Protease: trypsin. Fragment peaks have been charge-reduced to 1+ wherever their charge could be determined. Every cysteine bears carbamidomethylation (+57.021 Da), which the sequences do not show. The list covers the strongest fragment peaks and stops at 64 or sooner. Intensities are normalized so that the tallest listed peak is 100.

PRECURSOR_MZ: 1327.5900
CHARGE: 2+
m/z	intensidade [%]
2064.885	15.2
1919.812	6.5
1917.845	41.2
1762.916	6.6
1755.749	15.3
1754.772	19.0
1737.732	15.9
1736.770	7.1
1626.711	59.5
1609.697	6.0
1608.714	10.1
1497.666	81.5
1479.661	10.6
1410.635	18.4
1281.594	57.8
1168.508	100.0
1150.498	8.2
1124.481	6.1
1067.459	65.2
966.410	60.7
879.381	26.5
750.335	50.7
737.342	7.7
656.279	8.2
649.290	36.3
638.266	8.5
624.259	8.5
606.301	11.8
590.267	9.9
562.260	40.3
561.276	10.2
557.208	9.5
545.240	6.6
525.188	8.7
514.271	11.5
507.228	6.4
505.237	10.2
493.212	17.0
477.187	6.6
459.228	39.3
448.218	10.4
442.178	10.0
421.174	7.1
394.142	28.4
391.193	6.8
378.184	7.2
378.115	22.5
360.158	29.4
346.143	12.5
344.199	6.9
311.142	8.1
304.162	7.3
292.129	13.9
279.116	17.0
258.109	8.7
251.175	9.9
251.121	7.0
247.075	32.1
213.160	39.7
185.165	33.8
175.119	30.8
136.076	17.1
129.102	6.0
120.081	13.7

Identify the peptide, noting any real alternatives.
VLMDMFYQESELTTSETSGGGSER
Probability: 90%
Other possibilities: nothing close

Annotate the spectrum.
175.119 (y1), 304.162 (y2), 391.193 (y3), 448.218 (y4), 505.237 (y5), 562.260 (y6), 649.290 (y7), 750.335 (y8), 879.381 (y9), 966.410 (y10), 1067.459 (y11), 1168.508 (y12), 1281.594 (y13), 1410.635 (y14), 1497.666 (y15), 1626.711 (y16), 1754.772 (y17), 1917.845 (y18), 2064.885 (y19), 213.160 (b2), 344.199 (b3), 459.228 (b4), 590.267 (b5), 737.342 (b6), 1150.498 (y12-H2O), 1479.661 (y15-H2O), 1608.714 (y16-H2O), 1609.697 (y16-NH3), 1736.770 (y17-H2O), 1737.732 (y17-NH3), 185.165 (a2), 247.075 (internal-MD), 251.121 (internal-MF-CO), 258.109 (internal-QE), 279.116 (internal-MF), 292.129 (internal-YQ), 311.142 (internal-FY), 360.158 (internal-LMD), 378.115 (internal-MDM), 394.142 (internal-DMF), 421.174 (internal-YQE), 442.178 (internal-MFY), 525.188 (internal-MDMF), 557.208 (internal-DMFY), 120.081 (imm. F), 136.076 (imm. Y)

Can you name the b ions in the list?
b2, b3, b4, b5 and b6.

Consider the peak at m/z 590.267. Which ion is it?
The ion b5 accounts for m/z 590.267: the first 5 residues (VLMDM), charge 1+.

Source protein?
Protein son of sevenless isoform X1 (LOC118280194, A0A9R0E3J2, Spodoptera frugiperda), residues 178 to 201; it is shared, with other genes numbering 1.

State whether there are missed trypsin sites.
The peptide contains none.